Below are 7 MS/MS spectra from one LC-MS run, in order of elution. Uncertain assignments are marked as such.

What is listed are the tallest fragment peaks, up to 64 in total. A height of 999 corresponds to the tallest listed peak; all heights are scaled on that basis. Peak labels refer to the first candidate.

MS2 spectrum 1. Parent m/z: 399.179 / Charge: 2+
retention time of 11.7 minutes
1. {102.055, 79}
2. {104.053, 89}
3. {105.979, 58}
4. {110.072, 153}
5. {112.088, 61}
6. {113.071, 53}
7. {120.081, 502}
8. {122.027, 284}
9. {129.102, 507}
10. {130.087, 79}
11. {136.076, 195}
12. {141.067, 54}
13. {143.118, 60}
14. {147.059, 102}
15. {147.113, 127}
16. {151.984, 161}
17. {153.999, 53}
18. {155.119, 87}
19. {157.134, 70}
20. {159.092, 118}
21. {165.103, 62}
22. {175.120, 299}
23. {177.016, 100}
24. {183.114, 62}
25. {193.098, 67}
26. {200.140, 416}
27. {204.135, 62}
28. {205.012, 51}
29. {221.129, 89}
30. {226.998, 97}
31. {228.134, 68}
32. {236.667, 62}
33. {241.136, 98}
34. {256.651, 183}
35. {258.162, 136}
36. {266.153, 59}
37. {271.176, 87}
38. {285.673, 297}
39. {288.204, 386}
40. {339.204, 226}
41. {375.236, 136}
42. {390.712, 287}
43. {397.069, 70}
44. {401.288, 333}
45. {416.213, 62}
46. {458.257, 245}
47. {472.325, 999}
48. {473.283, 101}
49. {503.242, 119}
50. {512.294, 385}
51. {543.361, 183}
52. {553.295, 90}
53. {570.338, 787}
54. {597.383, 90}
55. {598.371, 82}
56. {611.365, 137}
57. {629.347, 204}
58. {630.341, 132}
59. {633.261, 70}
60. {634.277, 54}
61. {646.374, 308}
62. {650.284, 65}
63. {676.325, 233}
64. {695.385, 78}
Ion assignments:
y1 +K 147.113
y2 +G 204.135
y4 +PD 416.213
y5 +S 503.242
y6 +M[Oxidation] 650.284
y1-H2O 129.102
y1-NH3 130.087
y6-NH3 633.261
Imm-M 104.053
Imm-F 120.081
Hits:
- FM[Oxidation]SPDGK | 0.90
Bond coverage: 5 of 6

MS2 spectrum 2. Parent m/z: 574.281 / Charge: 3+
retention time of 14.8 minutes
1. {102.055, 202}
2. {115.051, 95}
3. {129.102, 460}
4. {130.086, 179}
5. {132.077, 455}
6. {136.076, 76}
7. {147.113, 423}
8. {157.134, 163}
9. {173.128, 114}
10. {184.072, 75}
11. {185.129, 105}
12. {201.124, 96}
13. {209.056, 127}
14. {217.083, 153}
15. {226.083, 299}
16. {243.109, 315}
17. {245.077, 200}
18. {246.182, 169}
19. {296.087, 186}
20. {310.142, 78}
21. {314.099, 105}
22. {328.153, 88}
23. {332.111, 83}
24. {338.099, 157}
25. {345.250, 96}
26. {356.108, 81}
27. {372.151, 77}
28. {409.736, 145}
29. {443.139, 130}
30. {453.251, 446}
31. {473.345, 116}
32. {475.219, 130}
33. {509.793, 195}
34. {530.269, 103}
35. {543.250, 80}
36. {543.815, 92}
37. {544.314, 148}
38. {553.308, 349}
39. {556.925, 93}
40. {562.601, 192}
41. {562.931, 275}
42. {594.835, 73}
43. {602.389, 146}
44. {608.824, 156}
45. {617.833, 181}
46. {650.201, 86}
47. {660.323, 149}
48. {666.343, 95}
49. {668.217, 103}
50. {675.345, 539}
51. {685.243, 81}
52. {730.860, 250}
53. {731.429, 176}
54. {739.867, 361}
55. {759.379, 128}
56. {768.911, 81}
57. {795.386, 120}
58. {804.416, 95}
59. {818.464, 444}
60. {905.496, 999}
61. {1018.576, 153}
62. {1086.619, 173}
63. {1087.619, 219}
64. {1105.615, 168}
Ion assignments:
y1 +K 147.113
y2 +V 246.182
y3 +V 345.250
y3 2+ 173.128
y4 +K 473.345
y5 +E 602.389
y6 +E 731.429
y7 +S 818.464
y7 2+ 409.736
y8 +S 905.496
y8 2+ 453.251
y9 +L 1018.576
y9 2+ 509.793
y10 +S 1105.615
y10 2+ 553.308
y11 2+ +E 617.833
y12 2+ +D 675.345
y13 2+ +E 739.867
b2 +NQ 243.109
b3 +E 372.151
y1-H2O 129.102
y1-NH3 130.086
y11-H2O 2+ 608.824
y12-H2O 2+ 666.343
y13-H2O 2+ 730.860
y14-NH3 2+ 795.386
b2-NH3 226.083
b6-H2O 685.243
SL internal 201.124
ES internal 217.083
ED internal 245.077
DES-H2O internal 314.099
DES internal 332.111
Imm-E 102.055
Hits:
- NQEDESLSSEEKVVK | 0.99
Bond coverage: 13 of 14

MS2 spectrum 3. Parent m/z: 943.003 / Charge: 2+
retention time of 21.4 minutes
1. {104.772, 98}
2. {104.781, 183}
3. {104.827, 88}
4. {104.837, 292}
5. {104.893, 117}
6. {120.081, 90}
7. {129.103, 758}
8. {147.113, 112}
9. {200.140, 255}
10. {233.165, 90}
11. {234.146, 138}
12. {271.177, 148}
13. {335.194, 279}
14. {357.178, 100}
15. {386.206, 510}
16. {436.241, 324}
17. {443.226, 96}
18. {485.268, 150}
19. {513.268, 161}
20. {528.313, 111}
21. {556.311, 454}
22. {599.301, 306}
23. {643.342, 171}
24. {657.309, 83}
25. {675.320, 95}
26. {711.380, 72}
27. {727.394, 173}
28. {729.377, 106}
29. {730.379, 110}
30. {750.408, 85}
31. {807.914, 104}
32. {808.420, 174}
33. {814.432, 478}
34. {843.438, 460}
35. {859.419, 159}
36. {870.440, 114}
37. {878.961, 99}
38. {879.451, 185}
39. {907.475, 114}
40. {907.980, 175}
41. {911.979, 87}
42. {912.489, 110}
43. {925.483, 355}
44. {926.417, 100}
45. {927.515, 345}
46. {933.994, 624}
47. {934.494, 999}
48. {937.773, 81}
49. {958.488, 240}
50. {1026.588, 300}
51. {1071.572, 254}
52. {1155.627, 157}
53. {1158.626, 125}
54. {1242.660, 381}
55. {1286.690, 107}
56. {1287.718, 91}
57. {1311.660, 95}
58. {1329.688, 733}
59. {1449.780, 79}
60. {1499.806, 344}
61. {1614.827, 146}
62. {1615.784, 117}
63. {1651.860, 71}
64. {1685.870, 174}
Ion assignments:
y1 +K 147.113
y2 +S 234.146
y3 +T 335.194
y4 +T 436.241
y5 +Y 599.301
y6 +K 727.394
y7 +S 814.432
y8 +I 927.515
y9 +V 1026.588
y10 +E 1155.627
y11 +S 1242.660
y12 +S 1329.688
y14 +GL 1499.806
y14 2+ 750.408
y15 +D 1614.827
y15 2+ 807.914
y16 +A 1685.870
y16 2+ 843.438
y17 2+ +K 907.475
b2 +AK 200.140
b3 +A 271.177
b4 +D 386.206
b5 +G 443.226
b6 +L 556.311
b7 +S 643.342
b8 +S 730.379
b9 +E 859.419
b10 +V 958.488
b11 +I 1071.572
b13 +SK 1286.690
b14 +Y 1449.780
b16 +TT 1651.860
y1-H2O 129.103
a6 528.313
precursor-H2O 2+ 933.994
precursor-NH3 2+ 934.494
ADGL internal 357.178
y15 2+ M+1 808.420
y17 2+ M+1 907.980
Hits:
- AKADGLSSEVISKYTTSK | 0.99
Bond coverage: 17 of 17

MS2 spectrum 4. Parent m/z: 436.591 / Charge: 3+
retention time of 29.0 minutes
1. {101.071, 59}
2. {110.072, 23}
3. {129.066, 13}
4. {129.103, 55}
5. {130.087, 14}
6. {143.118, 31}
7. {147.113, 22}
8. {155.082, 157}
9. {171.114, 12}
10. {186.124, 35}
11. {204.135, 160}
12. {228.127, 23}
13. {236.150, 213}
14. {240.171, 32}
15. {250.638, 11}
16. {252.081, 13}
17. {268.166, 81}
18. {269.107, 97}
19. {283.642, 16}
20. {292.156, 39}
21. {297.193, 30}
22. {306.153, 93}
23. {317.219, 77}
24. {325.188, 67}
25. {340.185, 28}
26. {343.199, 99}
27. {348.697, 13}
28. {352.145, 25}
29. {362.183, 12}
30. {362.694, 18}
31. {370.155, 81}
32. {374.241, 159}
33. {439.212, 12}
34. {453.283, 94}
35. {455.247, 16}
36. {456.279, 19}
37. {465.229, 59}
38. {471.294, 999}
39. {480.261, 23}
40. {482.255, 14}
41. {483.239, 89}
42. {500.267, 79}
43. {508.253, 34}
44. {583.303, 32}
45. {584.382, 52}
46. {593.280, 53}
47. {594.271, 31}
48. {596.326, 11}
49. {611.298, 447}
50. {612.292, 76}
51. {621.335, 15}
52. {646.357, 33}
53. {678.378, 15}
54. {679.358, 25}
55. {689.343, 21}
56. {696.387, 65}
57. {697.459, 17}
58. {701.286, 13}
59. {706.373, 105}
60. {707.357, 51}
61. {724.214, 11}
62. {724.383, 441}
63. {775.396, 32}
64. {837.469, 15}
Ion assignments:
y1 +K 147.113
y2 +G 204.135
y3 +I 317.219
y4 +G 374.241
y5 +P 471.294
y5 2+ 236.150
y6 +L 584.382
y7 +L 697.459
b2 +MH 269.107
b3 +T 370.155
b4 +L 483.239
b5 +Q 611.298
b5 2+ 306.153
b6 +L 724.383
b6 2+ 362.694
b7 +L 837.469
y1-H2O 129.103
y1-NH3 130.087
y2-H2O 186.124
b3-H2O 352.145
b4-H2O 465.229
b5-NH3 594.271
b6-H2O 706.373
b6-NH3 707.357
a4 455.247
a5 583.303
a6 696.387
GI-CO internal 143.118
PG internal 155.082
GI internal 171.114
LPG internal 268.166
PGIG internal 325.188
TLQ internal 343.199
TLQL internal 456.279
HTLQ internal 480.261
Imm-Q 101.071
Imm-H 110.072
Hits:
- MHTLQLLPGIGK | 0.99
Bond coverage: 10 of 11

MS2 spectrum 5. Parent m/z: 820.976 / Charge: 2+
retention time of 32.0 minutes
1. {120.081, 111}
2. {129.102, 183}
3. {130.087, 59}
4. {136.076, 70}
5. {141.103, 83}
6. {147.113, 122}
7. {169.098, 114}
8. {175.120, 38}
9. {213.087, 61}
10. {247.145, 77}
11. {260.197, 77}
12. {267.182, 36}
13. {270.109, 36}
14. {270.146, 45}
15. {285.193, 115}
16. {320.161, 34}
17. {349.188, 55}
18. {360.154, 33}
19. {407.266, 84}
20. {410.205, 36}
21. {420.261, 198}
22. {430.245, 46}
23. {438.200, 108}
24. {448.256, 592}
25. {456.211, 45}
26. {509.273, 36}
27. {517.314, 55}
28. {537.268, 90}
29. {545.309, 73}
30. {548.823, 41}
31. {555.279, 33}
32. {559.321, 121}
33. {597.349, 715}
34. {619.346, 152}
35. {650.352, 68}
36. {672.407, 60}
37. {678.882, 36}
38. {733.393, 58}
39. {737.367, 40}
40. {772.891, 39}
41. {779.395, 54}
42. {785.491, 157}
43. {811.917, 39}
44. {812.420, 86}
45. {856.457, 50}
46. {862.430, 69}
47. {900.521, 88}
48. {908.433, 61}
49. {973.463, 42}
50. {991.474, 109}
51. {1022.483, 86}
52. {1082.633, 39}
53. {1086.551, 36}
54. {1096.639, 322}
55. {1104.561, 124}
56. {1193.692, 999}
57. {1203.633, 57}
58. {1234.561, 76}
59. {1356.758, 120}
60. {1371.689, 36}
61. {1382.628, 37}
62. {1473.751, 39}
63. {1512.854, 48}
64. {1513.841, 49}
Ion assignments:
y1 +R 175.120
y5 559.321
y6 +L 672.407
y7 +I 785.491
y8 +D 900.521
y10 +PV 1096.639
y10 2+ 548.823
y11 +P 1193.692
y11 2+ 597.349
y12 +Y 1356.758
y12 2+ 678.882
y14 +GV 1512.854
b3 +KGV 285.193
b4 +Y 448.256
b5 +P 545.309
b8 +PVD 856.457
b10 +IL 1082.633
b2-NH3 169.098
b3-H2O 267.182
b4-H2O 430.245
a4 420.261
a5 517.314
GVY internal 320.161
Imm-Y 136.076
Hits:
- KGVYPPVDILPSLSR | 0.99
Bond coverage: 9 of 14

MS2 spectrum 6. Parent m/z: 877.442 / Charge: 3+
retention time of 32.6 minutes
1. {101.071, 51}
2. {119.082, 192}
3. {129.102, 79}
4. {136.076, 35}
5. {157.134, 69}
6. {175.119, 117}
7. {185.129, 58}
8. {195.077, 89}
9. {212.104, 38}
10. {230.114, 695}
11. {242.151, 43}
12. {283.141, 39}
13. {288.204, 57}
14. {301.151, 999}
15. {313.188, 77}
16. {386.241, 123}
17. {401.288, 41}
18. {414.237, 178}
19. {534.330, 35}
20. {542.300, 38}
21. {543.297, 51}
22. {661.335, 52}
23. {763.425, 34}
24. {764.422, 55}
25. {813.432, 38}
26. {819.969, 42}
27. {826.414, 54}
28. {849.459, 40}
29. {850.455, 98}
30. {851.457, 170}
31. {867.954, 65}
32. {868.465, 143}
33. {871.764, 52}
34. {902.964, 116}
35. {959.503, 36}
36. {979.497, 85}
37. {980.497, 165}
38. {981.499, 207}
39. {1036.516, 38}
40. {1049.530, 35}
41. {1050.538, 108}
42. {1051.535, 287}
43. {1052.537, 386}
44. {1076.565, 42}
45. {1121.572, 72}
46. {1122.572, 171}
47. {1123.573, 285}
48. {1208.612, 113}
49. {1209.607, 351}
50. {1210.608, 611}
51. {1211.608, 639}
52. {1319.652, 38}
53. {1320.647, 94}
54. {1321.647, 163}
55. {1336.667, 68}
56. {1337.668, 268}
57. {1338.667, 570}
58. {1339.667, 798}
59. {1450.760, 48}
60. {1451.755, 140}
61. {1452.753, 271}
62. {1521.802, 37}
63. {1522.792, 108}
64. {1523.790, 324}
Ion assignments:
y16 2+ 902.964
y17 2+ +L 959.503
y19 2+ +PH 1076.565
b7 826.414
y5-H2O 542.300
precursor-NH3 3+ 871.764
Imm-Q 101.071
Imm-Y 136.076
Hits:
- LYDSPHLPDSEAVFRITEKGIQD | 0.60
- other | 0.40

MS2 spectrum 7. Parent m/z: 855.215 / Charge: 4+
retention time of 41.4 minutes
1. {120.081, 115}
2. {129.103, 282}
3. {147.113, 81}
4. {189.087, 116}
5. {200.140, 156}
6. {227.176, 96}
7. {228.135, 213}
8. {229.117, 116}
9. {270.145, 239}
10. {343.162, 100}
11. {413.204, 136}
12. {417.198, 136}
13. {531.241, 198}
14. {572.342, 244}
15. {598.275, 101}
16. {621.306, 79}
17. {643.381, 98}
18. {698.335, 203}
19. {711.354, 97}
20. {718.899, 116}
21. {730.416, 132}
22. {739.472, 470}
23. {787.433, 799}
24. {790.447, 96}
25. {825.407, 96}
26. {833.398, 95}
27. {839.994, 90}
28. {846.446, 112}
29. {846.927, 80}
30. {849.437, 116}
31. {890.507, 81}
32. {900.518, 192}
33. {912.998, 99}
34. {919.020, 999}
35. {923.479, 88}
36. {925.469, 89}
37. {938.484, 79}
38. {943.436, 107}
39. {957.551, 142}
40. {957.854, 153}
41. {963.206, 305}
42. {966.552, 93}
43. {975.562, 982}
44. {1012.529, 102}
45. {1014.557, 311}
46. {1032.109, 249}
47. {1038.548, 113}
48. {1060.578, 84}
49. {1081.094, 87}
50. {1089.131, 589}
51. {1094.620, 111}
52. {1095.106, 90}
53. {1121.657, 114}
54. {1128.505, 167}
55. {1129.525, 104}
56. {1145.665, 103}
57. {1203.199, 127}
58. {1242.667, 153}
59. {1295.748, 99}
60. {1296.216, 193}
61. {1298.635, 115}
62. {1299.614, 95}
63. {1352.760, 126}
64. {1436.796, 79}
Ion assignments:
y1 +K 147.113
y11 1352.760
y13 2+ +NI 790.447
y15 2+ +TV 890.507
y16 2+ +G 919.020
y17 2+ +L 975.562
y18 2+ +I 1032.109
y19 2+ +N 1089.131
y20 2+ +I 1145.665
y26 3+ 963.206
b2 +TS 189.087
b4 +VE 417.198
b5 +N 531.241
b9 943.436
b11 +AN 1128.505
y1-H2O 129.103
y17-H2O 2+ 966.552
b3-H2O 270.145
NI-CO internal 200.140
IL internal 227.176
NI internal 228.135
VE internal 229.117
VEN internal 343.162
PSLD internal 413.204
Hits:
- TSVENPSLDANINILGTVNILEKMKEYGVKK | 0.90
Bond coverage: 13 of 30
Another precursor seems to contribute: IKIEVGVPEGVSIDINLGSAPNTIK (3+), giving y5 572.342, y6 643.381, y7 730.416, b7 739.472, y8 787.433, y9 900.518, y10 1014.557, b11 1121.657, y12 1242.667, b14 1436.796

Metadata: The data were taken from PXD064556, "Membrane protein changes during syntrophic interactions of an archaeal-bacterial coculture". The study's record names Nitratidesulfovibrio vulgaris str. Hildenborough and Methanococcus maripaludis S2. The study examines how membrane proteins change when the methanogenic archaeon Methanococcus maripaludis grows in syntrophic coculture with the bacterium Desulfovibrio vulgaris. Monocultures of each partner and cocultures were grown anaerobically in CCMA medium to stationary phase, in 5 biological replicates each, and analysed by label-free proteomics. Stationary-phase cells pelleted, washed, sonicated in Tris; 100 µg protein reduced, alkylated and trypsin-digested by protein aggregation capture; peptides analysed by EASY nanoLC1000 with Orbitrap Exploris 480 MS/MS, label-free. The sample: treatment: monoculture; material: whole cells; medium: CCMA medium, anaerobic, 37 °C; time: stationary phase. The enzyme used for digestion was trypsin. Tandem mass spectra were obtained on Orbitrap Exploris 480 by means of HCD fragmentation.